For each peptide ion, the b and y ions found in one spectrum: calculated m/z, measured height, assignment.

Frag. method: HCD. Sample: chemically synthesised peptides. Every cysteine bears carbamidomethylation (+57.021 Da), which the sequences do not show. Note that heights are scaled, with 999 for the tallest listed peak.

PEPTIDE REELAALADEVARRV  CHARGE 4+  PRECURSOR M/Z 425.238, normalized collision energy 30
MZ=118.086|INT=20 [y1]
MZ=274.187|INT=20 [y2]
MZ=286.151|INT=60 [b2]
MZ=300.161|INT=20 [b5++]
MZ=300.701|INT=50 [y5++]
MZ=365.222|INT=270 [y6++]
MZ=415.194|INT=559 [b3]
MZ=422.735|INT=190 [y7++]
MZ=458.254|INT=999 [y8++]
MZ=514.796|INT=779 [y9++]
MZ=528.278|INT=490 [b4]
MZ=550.315|INT=849 [y10++]
MZ=585.833|INT=280 [y11++]
MZ=599.315|INT=430 [b5]
MZ=670.352|INT=330 [b6]
MZ=783.436|INT=20 [b7]

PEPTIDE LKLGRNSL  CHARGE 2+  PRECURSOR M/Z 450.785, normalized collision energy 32
MZ=132.102|INT=40 [y1]
MZ=242.186|INT=70 [b2]
MZ=355.270|INT=40 [b3]
MZ=385.238|INT=20 [b7++]
MZ=394.243|INT=190 [y7++]
MZ=546.299|INT=380 [y5]
MZ=659.383|INT=999 [y6]
MZ=787.478|INT=100 [y7]

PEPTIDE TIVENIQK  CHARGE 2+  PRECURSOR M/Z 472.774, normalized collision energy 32
MZ=147.113|INT=50 [y1]
MZ=215.139|INT=320 [b2]
MZ=275.171|INT=180 [y2]
MZ=314.207|INT=20 [b3]
MZ=365.708|INT=10 [y6++]
MZ=388.255|INT=100 [y3]
MZ=502.298|INT=190 [y4]
MZ=631.341|INT=679 [y5]
MZ=730.409|INT=999 [y6]
MZ=843.493|INT=30 [y7]

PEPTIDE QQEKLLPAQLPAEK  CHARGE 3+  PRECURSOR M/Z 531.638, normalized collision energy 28
MZ=147.113|INT=50 [y1]
MZ=222.626|INT=30 [y4++]
MZ=257.124|INT=20 [b2]
MZ=276.155|INT=50 [y2]
MZ=279.168|INT=20 [y5++]
MZ=343.198|INT=20 [y6++]
MZ=347.193|INT=30 [y3]
MZ=370.719|INT=50 [b6++]
MZ=427.243|INT=999 [y8++]
MZ=444.245|INT=529 [y4]
MZ=454.764|INT=30 [b8++]
MZ=483.785|INT=30 [y9++]
MZ=518.793|INT=60 [b9++]
MZ=557.329|INT=250 [y5]
MZ=604.374|INT=30 [y11++]
MZ=627.346|INT=80 [b5]
MZ=668.895|INT=50 [y12++]
MZ=685.388|INT=230 [y6]
MZ=723.901|INT=60 [b13++]
MZ=732.925|INT=30 [y13++]
MZ=740.430|INT=110 [b6]
MZ=756.425|INT=190 [y7]
MZ=853.478|INT=539 [y8]

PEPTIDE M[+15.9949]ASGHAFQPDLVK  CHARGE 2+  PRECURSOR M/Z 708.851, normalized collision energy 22
MZ=147.113|INT=555 [y1]
MZ=219.080|INT=311 [b2]
MZ=246.181|INT=433 [y2]
MZ=306.112|INT=100 [b3]
MZ=359.265|INT=533 [y3]
MZ=363.133|INT=78 [b4]
MZ=472.208|INT=100 [b9++]
MZ=500.192|INT=466 [b5]
MZ=527.788|INT=144 [y9++]
MZ=529.722|INT=422 [b10++]
MZ=556.298|INT=122 [y10++]
MZ=571.229|INT=422 [b6]
MZ=571.345|INT=999 [y5]
MZ=586.264|INT=666 [b11++]
MZ=599.814|INT=611 [y11++]
MZ=635.798|INT=355 [b12++]
MZ=699.404|INT=344 [y6]
MZ=718.298|INT=311 [b7]
MZ=917.509|INT=588 [y8]
MZ=1054.568|INT=166 [y9]
MZ=1058.436|INT=389 [b10]
MZ=1111.589|INT=244 [y10]
MZ=1171.520|INT=344 [b11]
MZ=1198.621|INT=178 [y11]
MZ=1270.589|INT=566 [b12]

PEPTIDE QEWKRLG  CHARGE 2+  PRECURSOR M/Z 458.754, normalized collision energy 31
MZ=258.108|INT=100 [b2]
MZ=330.203|INT=260 [y5++]
MZ=345.224|INT=500 [y3]
MZ=394.724|INT=50 [y6++]
MZ=473.319|INT=500 [y4]
MZ=659.399|INT=999 [y5]
MZ=788.441|INT=150 [y6]

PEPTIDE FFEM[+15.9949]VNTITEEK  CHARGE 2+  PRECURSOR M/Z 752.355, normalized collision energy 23
MZ=147.113|INT=170 [y1]
MZ=276.155|INT=330 [y2]
MZ=295.144|INT=919 [b2]
MZ=405.198|INT=250 [y3]
MZ=424.187|INT=400 [b3]
MZ=467.248|INT=10 [y8++]
MZ=506.246|INT=879 [y4]
MZ=540.766|INT=70 [y9++]
MZ=571.222|INT=390 [b4]
MZ=605.287|INT=599 [y10++]
MZ=619.330|INT=230 [y5]
MZ=670.291|INT=350 [b5]
MZ=678.821|INT=480 [y11++]
MZ=720.377|INT=859 [y6]
MZ=784.333|INT=80 [b6]
MZ=834.420|INT=999 [y7]
MZ=885.381|INT=60 [b7]
MZ=933.489|INT=549 [y8]
MZ=998.465|INT=80 [b8]
MZ=1080.524|INT=509 [y9]
MZ=1099.513|INT=30 [b9]
MZ=1209.567|INT=839 [y10]
MZ=1228.555|INT=30 [b10]
MZ=1356.635|INT=40 [y11]
MZ=1357.598|INT=60 [b11]

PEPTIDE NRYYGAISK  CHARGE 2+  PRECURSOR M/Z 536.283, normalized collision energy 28
MZ=147.113|INT=320 [y1]
MZ=234.145|INT=799 [y2]
MZ=271.151|INT=20 [b2]
MZ=347.229|INT=90 [y3]
MZ=363.172|INT=60 [b6++]
MZ=463.230|INT=90 [b8++]
MZ=475.287|INT=70 [y5]
MZ=597.278|INT=40 [b4]
MZ=638.351|INT=40 [y6]
MZ=654.299|INT=100 [b5]
MZ=725.337|INT=769 [b6]
MZ=801.414|INT=60 [y7]
MZ=838.421|INT=999 [b7]
MZ=925.453|INT=420 [b8]

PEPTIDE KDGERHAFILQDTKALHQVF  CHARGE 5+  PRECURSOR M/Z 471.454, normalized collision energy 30
MZ=166.086|INT=380 [y1]
MZ=244.129|INT=30 [b2]
MZ=265.155|INT=80 [y2]
MZ=322.182|INT=50 [y5++]
MZ=362.180|INT=80 [b6++]
MZ=393.213|INT=80 [y3]
MZ=397.699|INT=400 [b7++]
MZ=470.909|INT=20 [b12+++]
MZ=471.233|INT=999 [b8++]
MZ=527.775|INT=589 [b9++]
MZ=529.785|INT=30 [y9++]
MZ=530.272|INT=70 [y4]
MZ=570.969|INT=40 [b15+++]
MZ=584.317|INT=190 [b10++]
MZ=586.294|INT=40 [b5]
MZ=593.814|INT=70 [y10++]
MZ=608.664|INT=20 [b16+++]
MZ=643.356|INT=20 [y5]
MZ=648.346|INT=70 [b11++]
MZ=650.356|INT=90 [y11++]
MZ=654.350|INT=130 [b17+++]
MZ=705.860|INT=80 [b12++]
MZ=714.393|INT=60 [y6]
MZ=941.459|INT=40 [b8]
MZ=943.536|INT=20 [y8]
MZ=1058.563|INT=20 [y9]

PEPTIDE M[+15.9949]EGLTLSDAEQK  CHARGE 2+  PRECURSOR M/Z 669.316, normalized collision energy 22
MZ=147.113|INT=160 [y1]
MZ=275.171|INT=240 [y2]
MZ=277.085|INT=939 [b2]
MZ=334.107|INT=569 [b3]
MZ=404.214|INT=120 [y3]
MZ=447.191|INT=919 [b4]
MZ=475.251|INT=200 [y4]
MZ=548.238|INT=350 [b5]
MZ=590.278|INT=250 [y5]
MZ=661.323|INT=380 [b6]
MZ=677.310|INT=879 [y6]
MZ=748.355|INT=60 [b7]
MZ=790.394|INT=529 [y7]
MZ=863.382|INT=60 [b8]
MZ=891.442|INT=999 [y8]
MZ=934.419|INT=30 [b9]
MZ=1004.526|INT=160 [y9]
MZ=1061.547|INT=529 [y10]
MZ=1063.461|INT=60 [b10]
MZ=1190.590|INT=50 [y11]
MZ=1191.520|INT=60 [b11]

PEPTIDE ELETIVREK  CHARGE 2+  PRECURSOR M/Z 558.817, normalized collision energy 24
MZ=243.134|INT=500 [b2]
MZ=372.177|INT=166 [b3]
MZ=432.257|INT=333 [y3]
MZ=437.753|INT=500 [y7++]
MZ=494.295|INT=333 [y8++]
MZ=531.325|INT=833 [y4]
MZ=644.409|INT=500 [y5]
MZ=745.457|INT=833 [y6]
MZ=874.499|INT=999 [y7]

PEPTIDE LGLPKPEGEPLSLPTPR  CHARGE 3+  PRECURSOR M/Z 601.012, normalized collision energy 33
MZ=171.113|INT=100 [b2]
MZ=175.119|INT=40 [y1]
MZ=235.640|INT=150 [y4++]
MZ=272.172|INT=100 [y2]
MZ=284.197|INT=80 [b3]
MZ=373.219|INT=40 [y3]
MZ=440.766|INT=110 [y8++]
MZ=461.256|INT=30 [b9++]
MZ=470.272|INT=999 [y4]
MZ=509.782|INT=60 [b10++]
MZ=583.356|INT=190 [y5]
MZ=609.840|INT=20 [b12++]
MZ=646.846|INT=60 [y12++]
MZ=670.388|INT=849 [y6]
MZ=710.893|INT=30 [y13++]
MZ=759.420|INT=50 [y14++]
MZ=783.472|INT=160 [y7]
MZ=792.461|INT=30 [b8]
MZ=844.473|INT=30 [y16++]
MZ=880.525|INT=230 [y8]
MZ=921.504|INT=450 [b9]
MZ=1066.589|INT=10 [y10]
MZ=1131.641|INT=10 [b11]
MZ=1218.673|INT=30 [b12]
MZ=1292.684|INT=90 [y12]

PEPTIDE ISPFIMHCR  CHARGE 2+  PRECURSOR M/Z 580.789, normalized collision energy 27
MZ=175.119|INT=50 [y1]
MZ=201.123|INT=50 [b2]
MZ=298.176|INT=150 [b3]
MZ=335.150|INT=20 [y2]
MZ=432.204|INT=50 [y6++]
MZ=445.245|INT=20 [b4]
MZ=472.209|INT=60 [y3]
MZ=480.731|INT=999 [y7++]
MZ=524.247|INT=240 [y8++]
MZ=558.329|INT=10 [b5]
MZ=603.249|INT=130 [y4]
MZ=716.333|INT=130 [y5]
MZ=960.454|INT=140 [y7]
MZ=1047.486|INT=10 [y8]